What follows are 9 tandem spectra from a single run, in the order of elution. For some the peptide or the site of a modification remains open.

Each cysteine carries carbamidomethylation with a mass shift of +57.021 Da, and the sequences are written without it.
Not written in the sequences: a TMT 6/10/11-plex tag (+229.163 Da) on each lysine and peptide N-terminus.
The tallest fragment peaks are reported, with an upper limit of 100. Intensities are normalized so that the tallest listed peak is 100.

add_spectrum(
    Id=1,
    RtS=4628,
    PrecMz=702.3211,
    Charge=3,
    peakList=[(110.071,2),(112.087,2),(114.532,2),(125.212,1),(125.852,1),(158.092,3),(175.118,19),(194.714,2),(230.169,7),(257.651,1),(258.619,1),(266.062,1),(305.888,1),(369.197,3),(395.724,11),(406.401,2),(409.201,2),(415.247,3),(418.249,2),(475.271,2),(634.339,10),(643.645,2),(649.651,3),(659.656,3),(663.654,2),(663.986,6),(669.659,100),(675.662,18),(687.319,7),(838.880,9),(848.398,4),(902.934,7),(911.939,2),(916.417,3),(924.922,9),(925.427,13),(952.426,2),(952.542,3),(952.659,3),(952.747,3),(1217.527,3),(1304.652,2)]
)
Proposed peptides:
* TSGGGGGGGGGGGGDRPVS(ph)GHR (90%)
Taxon: Chlamydomonas reinhardtii
Observed mass: 2103.941 Da
Fragment assignments:
- Imm-H, 110.071
- Imm-R-NH3, 112.087
- y1-NH3, 158.092
- y1, 175.118
- intact tag, 230.169
- y3, 369.197
- y7-H3PO4^2, 395.724
- b2, 418.249
- b3, 475.271
- y6-H3PO4, 634.339
- prec-H3PO4^3, 669.659
- b16^2, 687.319
- y21-H3PO4^2, 838.880
- b20-H3PO4^2, 848.398
- b15, 1217.527

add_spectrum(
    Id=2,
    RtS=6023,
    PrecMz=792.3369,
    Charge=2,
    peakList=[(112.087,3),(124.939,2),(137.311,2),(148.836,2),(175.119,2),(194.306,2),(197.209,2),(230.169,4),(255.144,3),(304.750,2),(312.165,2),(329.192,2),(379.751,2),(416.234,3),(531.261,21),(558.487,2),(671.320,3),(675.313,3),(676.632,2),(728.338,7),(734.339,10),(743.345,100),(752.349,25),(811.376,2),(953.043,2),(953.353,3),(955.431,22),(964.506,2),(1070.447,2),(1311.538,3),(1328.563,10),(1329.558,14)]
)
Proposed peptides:
* GEDGSAS(ph)GGGGGGGPR (85%)
* none of these (15%)
Taxon: Chlamydomonas reinhardtii
Observed mass: 1582.659 Da
Fragment assignments:
- Imm-R-NH3, 112.087
- y1, 175.119
- intact tag, 230.169
- y2-NH3, 255.144
- y3-NH3, 312.165
- y3, 329.192
- b2, 416.234
- b3, 531.261
- y9, 671.320
- b5, 675.313
- b6-H2O, 728.338
- prec-H3PO4^2, 743.345
- y11-H3PO4, 811.376
- y13-H3PO4, 955.431

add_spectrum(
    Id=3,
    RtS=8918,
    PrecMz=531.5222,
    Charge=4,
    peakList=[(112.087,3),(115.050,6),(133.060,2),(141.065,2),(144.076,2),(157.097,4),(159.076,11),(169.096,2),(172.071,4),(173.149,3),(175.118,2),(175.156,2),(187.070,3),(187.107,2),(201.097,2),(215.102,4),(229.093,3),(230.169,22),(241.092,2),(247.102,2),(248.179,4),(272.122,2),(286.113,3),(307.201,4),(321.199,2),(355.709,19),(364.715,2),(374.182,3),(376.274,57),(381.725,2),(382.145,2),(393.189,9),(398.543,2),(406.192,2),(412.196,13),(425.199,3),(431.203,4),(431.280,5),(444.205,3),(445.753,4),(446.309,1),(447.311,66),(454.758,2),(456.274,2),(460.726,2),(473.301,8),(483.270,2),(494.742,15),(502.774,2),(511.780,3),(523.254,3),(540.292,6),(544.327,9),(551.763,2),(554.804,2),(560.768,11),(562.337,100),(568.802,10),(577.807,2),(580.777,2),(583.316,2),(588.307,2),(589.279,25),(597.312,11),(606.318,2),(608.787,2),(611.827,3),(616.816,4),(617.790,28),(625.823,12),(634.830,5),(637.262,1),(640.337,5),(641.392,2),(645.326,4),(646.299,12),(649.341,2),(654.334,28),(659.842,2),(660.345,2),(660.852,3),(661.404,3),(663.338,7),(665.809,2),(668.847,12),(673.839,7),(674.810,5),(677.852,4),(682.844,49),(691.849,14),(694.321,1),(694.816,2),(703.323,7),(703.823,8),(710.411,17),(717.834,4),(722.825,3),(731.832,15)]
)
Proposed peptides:
* SRPAS(ph)PTGGGGGGGGVDAK (95%)
Taxon: Chlamydomonas reinhardtii
Observed mass: 2122.060 Da
Fragment assignments:
- Imm-R-NH3, 112.087
- int. GG, 115.050
- int. TG-H2O, 141.065
- int. GV, 157.097
- int. TG, 159.076
- int. PA, 169.096
- int. GGG, 172.071
- int. DA, 187.070
- int. VD-CO, 187.107
- int. VD, 215.102
- int. GGGG, 229.093
- intact tag, 230.169
- int. GVD, 272.122
- b4^2, 321.199
- b5-H3PO4^2, 355.709
- y1, 376.274
- y2, 447.311
- b7-H3PO4^2, 454.758
- b2-NH3, 456.274
- b2, 473.301
- b8-H3PO4^2, 483.270
- b7-H2O^2, 494.742
- b9-H3PO4^2, 511.780
- b8-H2O^2, 523.254
- b10-H3PO4^2, 540.292
- y3-H2O, 544.327
- b9-H2O^2, 551.763
- b9^2, 560.768
- y3, 562.337
- b11-H3PO4^2, 568.802
- b10^2, 589.279
- b12-H3PO4^2, 597.312
- b11-H2O^2, 608.787
- b11^2, 617.790
- b13-H3PO4^2, 625.823
- b4, 641.392
- b12^2, 646.299
- y14-H2O^2, 649.341
- b14-H3PO4^2, 654.334
- y4, 661.404
- b13-H2O^2, 665.809
- b13^2, 674.810
- b15-H3PO4^2, 682.844
- b14-H2O^2, 694.321
- b14-H2O^2 M+1, 694.816
- b14^2, 703.323
- b14^2 M+1, 703.823
- b5-H3PO4, 710.411
- b15-H2O^2, 722.825
- b15^2, 731.832

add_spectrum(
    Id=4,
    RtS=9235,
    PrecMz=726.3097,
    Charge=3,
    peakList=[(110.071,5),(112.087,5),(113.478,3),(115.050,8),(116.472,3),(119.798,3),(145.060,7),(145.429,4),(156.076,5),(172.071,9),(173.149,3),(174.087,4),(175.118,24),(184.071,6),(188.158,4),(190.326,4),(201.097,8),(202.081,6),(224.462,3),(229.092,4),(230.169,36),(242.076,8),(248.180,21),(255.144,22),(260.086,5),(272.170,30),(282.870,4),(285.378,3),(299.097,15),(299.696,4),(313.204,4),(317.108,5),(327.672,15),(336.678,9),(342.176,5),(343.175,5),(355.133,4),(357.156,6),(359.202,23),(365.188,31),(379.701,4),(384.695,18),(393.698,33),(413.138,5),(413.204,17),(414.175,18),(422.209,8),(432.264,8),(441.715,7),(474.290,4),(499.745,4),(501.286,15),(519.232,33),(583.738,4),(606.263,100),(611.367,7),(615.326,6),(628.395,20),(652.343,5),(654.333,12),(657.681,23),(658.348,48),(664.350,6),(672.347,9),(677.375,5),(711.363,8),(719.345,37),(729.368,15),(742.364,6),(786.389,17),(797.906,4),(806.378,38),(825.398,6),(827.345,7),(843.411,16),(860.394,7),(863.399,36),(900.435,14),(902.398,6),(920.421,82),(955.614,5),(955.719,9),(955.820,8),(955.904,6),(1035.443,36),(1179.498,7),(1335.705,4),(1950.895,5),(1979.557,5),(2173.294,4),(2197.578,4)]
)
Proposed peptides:
* TTS(ph)GGGGGGGGSDGGSLSCSPR (80%)
* T(ph)TSGGGGGGGGSDGGSLSCSPR (20%)
The peaks do not settle the modification site.
Taxon: Chlamydomonas reinhardtii
Observed mass: 2175.907 Da
Fragment assignments for the leading candidate:
- Imm-R-NH3, 112.087
- int. GG, 115.050
- int. GS, 145.060
- int. GGG, 172.071
- y1, 175.118
- int. GGS-H2O, 184.071
- int. GGS, 202.081
- int. GGGG, 229.092
- intact tag, 230.169
- int. GSD-H2O, 242.076
- y2-NH3, 255.144
- int. GSD, 260.086
- y2, 272.170
- int. GGSD, 317.108
- y3-NH3, 342.176
- y3, 359.202
- b2, 432.264
- b3-H3PO4, 501.286
- y4, 519.232
- y5, 606.263
- b5-H3PO4, 615.326
- b6-H3PO4, 672.347
- y6, 719.345
- b7-H3PO4, 729.368
- b8-H3PO4, 786.389
- y7, 806.378
- b7, 827.345
- b9-H3PO4, 843.411
- y8, 863.399
- b10-H3PO4, 900.435
- y9, 920.421
- y10, 1035.443
- y12, 1179.498

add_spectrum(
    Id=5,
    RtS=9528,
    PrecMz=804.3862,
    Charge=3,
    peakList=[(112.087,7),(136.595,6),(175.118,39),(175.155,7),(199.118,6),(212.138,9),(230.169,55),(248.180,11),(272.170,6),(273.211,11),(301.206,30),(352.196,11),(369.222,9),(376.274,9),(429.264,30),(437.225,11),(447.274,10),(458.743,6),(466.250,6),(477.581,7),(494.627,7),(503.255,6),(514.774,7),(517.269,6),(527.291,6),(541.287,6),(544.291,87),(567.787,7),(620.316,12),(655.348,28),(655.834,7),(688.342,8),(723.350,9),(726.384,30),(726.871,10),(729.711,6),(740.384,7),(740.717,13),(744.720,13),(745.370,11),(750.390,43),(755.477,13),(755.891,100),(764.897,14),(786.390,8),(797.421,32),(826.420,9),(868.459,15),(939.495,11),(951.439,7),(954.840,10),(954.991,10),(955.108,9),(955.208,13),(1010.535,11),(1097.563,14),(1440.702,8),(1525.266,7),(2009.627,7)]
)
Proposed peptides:
* M(ox)S(ph)RPSSASNASAAAAAGAGTPPR (40%)
* M(ox)SRPSS(ph)ASNASAAAAAGAGTPPR (35%)
* M(ox)SRPS(ph)SASNASAAAAAGAGTPPR (20%)
The peaks do not settle the modification site.
Taxon: Chlamydomonas reinhardtii
Observed mass: 2410.137 Da
Fragment assignments for the leading candidate:
- Imm-R-NH3, 112.087
- y1, 175.118
- intact tag, 230.169
- y2, 272.170
- y3-NH3, 352.196
- y3, 369.222
- b6-H3PO4^2, 437.225
- y5, 527.291
- y7, 655.348
- b13-H3PO4^2, 723.350
- y8, 726.384
- y9, 797.421
- y10, 868.459
- y11, 939.495
- y12, 1010.535
- y13, 1097.563
- y17, 1440.702

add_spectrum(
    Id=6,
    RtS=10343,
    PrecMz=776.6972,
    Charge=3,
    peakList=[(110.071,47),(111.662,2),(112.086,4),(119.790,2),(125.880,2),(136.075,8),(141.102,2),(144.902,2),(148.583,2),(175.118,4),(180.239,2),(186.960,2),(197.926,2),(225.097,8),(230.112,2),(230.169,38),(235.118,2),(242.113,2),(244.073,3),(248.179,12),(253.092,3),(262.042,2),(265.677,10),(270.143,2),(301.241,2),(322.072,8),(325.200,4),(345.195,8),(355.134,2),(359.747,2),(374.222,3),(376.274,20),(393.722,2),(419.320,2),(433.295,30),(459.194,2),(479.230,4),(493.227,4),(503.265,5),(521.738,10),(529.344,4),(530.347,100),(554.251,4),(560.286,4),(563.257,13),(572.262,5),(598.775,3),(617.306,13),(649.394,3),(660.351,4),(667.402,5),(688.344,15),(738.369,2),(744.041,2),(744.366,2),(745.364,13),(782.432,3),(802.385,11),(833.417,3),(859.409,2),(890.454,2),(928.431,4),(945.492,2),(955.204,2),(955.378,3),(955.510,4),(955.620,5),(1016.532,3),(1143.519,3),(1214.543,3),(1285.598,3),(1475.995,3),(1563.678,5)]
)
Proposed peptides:
* DSAGGAGGGS(ph)GGTAAYDHPGK (95%)
Taxon: Chlamydomonas reinhardtii
Observed mass: 2327.070 Da
Fragment assignments:
- Imm-H, 110.071
- Imm-Y, 136.075
- int. DH-CO, 225.097
- int. GTA, 230.112
- intact tag, 230.169
- int. HP, 235.118
- int. DH, 253.092
- y3^2, 265.677
- b1, 345.195
- y1, 376.274
- y2, 433.295
- b3, 503.265
- y3, 530.347
- b4, 560.286
- b5, 617.306
- y4-H2O, 649.394
- a6, 660.351
- y4, 667.402
- b6, 688.344
- b7, 745.364
- y5, 782.432
- b8, 802.385
- b9, 859.409
- b10-H3PO4, 928.431
- y6, 945.492
- y7, 1016.532
- b13-H3PO4, 1143.519
- b14-H3PO4, 1214.543
- b15-H3PO4, 1285.598
- b17-H3PO4, 1563.678

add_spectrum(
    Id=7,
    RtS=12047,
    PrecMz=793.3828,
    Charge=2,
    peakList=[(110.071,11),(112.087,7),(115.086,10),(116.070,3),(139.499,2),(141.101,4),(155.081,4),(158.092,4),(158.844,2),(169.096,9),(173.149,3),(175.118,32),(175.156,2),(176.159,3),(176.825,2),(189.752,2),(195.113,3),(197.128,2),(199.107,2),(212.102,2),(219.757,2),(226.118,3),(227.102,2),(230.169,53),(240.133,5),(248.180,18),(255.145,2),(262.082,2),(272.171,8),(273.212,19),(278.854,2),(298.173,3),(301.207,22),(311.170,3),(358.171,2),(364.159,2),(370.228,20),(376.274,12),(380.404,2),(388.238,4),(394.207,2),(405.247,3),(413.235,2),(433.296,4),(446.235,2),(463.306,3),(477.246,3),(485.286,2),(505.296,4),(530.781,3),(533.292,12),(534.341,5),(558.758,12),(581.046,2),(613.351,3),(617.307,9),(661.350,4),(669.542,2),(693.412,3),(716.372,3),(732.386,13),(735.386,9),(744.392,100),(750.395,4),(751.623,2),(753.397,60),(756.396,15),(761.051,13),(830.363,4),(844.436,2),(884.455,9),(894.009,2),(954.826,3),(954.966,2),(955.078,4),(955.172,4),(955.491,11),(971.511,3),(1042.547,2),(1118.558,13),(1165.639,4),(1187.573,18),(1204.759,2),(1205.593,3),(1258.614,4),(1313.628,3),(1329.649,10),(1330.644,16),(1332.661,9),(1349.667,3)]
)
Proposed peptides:
* AS(ph)YAGAPAAAAAER (99%)
Taxon: Chlamydomonas reinhardtii
Observed mass: 1584.751 Da
Fragment assignments:
- Imm-R-NH3, 112.087
- int. AP-CO, 141.101
- y1-NH3, 158.092
- int. AP, 169.096
- y1, 175.118
- int. GAP, 226.118
- intact tag, 230.169
- int. APA, 240.133
- a1, 273.212
- b1, 301.207
- int. APAA, 311.170
- y3-NH3, 358.171
- b2-H3PO4, 370.228
- y4, 446.235
- b3-H3PO4, 533.292
- b5-H3PO4, 661.350
- b6-H3PO4, 732.386
- prec-H3PO4^2, 744.392
- y8, 756.396
- b6, 830.363
- y10, 884.455
- y11, 955.491
- b9-H3PO4, 971.511
- b10-H3PO4, 1042.547
- y12, 1118.558
- y13-H3PO4, 1187.573

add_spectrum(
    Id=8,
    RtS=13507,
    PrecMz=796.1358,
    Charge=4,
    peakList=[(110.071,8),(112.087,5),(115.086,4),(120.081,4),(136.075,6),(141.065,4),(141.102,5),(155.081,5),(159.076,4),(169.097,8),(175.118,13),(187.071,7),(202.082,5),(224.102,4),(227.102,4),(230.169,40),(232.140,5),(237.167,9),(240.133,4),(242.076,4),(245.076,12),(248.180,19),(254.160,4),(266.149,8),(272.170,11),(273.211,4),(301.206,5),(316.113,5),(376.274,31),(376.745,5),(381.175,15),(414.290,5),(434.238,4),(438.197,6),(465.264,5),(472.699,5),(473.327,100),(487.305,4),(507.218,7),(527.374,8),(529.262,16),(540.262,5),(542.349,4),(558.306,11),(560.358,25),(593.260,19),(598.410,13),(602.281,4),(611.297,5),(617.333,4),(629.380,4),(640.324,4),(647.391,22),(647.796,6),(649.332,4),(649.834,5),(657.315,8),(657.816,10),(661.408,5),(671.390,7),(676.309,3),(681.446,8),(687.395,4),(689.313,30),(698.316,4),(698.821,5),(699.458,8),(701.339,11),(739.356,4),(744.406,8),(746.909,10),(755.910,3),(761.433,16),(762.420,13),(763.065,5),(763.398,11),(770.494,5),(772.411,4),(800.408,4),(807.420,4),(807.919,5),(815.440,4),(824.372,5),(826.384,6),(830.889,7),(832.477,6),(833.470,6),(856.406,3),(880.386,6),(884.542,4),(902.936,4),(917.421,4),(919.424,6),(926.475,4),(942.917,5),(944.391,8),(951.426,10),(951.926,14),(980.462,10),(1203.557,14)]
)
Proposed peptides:
* LALATAGGGGGGGGGGGGGQQLPGS(ph)PGSGAAGGGGHR (90%)
Taxon: Chlamydomonas reinhardtii
Observed mass: 3180.514 Da
Fragment assignments:
- Imm-H, 110.071
- Imm-R-NH3, 112.087
- y1, 175.118
- intact tag, 230.169
- b2, 414.290
- b3, 527.374
- y6, 540.262
- b4, 598.410
- y15-H3PO4^2, 602.281
- y7, 611.297
- b5-H2O, 681.446
- b5, 699.458
- y9, 739.356
- b6, 770.494
- y10, 826.384
- b8, 884.542
- y12, 980.462
- y15-H3PO4, 1203.557

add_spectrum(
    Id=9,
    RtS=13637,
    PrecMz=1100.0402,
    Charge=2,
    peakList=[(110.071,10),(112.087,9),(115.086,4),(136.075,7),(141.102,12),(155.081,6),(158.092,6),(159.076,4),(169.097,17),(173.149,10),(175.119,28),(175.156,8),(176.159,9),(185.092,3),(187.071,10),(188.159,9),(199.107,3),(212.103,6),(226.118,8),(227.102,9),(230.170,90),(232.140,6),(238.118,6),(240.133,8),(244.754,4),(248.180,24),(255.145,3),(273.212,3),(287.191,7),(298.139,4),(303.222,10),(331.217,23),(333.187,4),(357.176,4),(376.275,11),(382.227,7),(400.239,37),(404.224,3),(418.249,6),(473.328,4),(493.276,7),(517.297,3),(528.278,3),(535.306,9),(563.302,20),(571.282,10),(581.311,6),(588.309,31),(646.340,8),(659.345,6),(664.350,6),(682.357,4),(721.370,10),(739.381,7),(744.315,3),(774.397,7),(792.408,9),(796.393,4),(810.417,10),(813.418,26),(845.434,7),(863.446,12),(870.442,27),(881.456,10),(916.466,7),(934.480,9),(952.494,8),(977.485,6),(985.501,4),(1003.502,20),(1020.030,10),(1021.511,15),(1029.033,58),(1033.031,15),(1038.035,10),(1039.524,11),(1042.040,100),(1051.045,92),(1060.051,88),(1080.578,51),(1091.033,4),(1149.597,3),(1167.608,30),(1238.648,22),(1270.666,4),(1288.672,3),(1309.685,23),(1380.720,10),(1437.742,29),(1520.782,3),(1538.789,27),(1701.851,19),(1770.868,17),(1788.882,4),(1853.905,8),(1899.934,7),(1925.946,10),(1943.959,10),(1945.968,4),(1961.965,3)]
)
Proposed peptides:
* TS(ph)YTGAAASPLGPGAPSATGR (70%)
* TSYT(ph)GAAASPLGPGAPSATGR (30%)
The peaks do not settle the modification site.
Taxon: Chlamydomonas reinhardtii
Observed mass: 2198.066 Da
Fragment assignments for the leading candidate:
- Imm-R-NH3, 112.087
- Imm-Y, 136.075
- int. AP-CO, 141.102
- int. GP, 155.081
- y1-NH3, 158.092
- int. TG, 159.076
- int. AP, 169.097
- y1, 175.119
- int. SP, 185.092
- int. GPG, 212.103
- int. PGA, 226.118
- intact tag, 230.170
- y2, 232.140
- a1, 303.222
- b1, 331.217
- y3, 333.187
- int. PSAT, 357.176
- b2-H3PO4, 400.239
- y4, 404.224
- int. PLGPGA, 493.276
- b3-H3PO4, 563.302
- y6-NH3, 571.282
- y6, 588.309
- y15-H2O^2, 646.340
- y7, 659.345
- b4-H3PO4, 664.350
- y16-NH3^2, 682.357
- b5-H3PO4, 721.370
- b4-H2O, 744.315
- b6-H3PO4, 792.408
- y9-NH3, 796.393
- y9, 813.418
- b7-H3PO4, 863.446
- y10, 870.442
- b8-H3PO4, 934.480
- b9-H3PO4, 1021.511
- prec-H3PO4^2, 1051.045
- y12, 1080.578
- prec-H2O^2, 1091.033
- y13-H2O, 1149.597
- y13, 1167.608
- y14, 1238.648
- b12-H3PO4, 1288.672
- y15, 1309.685
- y16, 1380.720
- y17, 1437.742
- y18-H2O, 1520.782
- y18, 1538.789
- y19, 1701.851
- y20-H3PO4, 1770.868

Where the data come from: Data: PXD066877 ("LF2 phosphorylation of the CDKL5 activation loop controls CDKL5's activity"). The sample is from Chlamydomonas reinhardtii. The study asks how the kinase CDKL5 (LF5) is activated by LF2 and how its loss changes cilia in Chlamydomonas. Purified flagella from wild type and lf5 mutant cells, along with CDKL5 mutant and rescued strains, were compared by TMT-labelled proteomics and phosphoproteomics. Each run holds a TMT mix of several strains. Flagella proteins separated by SDS-PAGE, in-gel trypsin digestion, TMT 6-plex labelling, high-pH reversed-phase fractionation (8 fractions) or Fe-NTA phosphopeptide enrichment; nanoLC C18 on Q Exactive Plus or Orbitrap Fusion. The sample: method: TMT 6-plex, Q Exactive Plus. Enzyme used for proteolysis: trypsin. Fragmentation used: HCD.